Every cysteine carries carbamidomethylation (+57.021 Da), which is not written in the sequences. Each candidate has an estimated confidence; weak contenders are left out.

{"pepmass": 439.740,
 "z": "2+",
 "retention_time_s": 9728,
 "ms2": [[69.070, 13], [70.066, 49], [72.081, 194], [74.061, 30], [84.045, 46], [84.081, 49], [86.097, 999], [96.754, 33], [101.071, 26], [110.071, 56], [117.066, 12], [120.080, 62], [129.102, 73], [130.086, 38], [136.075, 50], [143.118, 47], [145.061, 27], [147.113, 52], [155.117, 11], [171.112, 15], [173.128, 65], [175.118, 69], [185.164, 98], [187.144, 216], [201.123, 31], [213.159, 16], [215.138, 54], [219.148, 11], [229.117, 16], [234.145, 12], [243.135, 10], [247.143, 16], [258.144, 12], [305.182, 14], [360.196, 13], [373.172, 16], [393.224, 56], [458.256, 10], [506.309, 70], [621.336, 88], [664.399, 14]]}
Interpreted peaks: 175.118 = y1 +R, 393.224 = y3 +AF, 506.309 = y4 +I, 621.336 = y5 +D, 145.061 = b2 +SG, 258.144 = b3 +I, 373.172 = b4 +D, 117.066 = a2, 143.118 = int GI-CO, 171.112 = int GI, 201.123 = int ID-CO, 229.117 = int ID, 86.097 = imm(L/I), 120.080 = imm(F)
Proposed peptide: SGIDIAFR, 0.99
Modifications: none; Molecular formula: C39H63N11O12; Calculated mass: 877.4658 Da; Explained intensity: 54%; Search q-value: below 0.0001; Precursor neutral mass: 877.465 Da; Order not fixed by the main ion series: S1-G2, A6-F7

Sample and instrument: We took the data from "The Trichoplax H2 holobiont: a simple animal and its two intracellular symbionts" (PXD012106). The biological source of the sample is Trichoplax sp. H2. Metaproteomics of whole Trichoplax H2 animals hosting two intracellular bacterial symbionts. Pooled samples of 10 or 30 individuals were analysed to characterise symbiont physiology. No experimental contrast between conditions is designed. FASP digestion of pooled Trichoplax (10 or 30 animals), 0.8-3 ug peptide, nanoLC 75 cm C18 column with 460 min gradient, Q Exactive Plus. Sample details: material: whole animals. Digestion enzyme: trypsin. Fragmentation was done with HCD.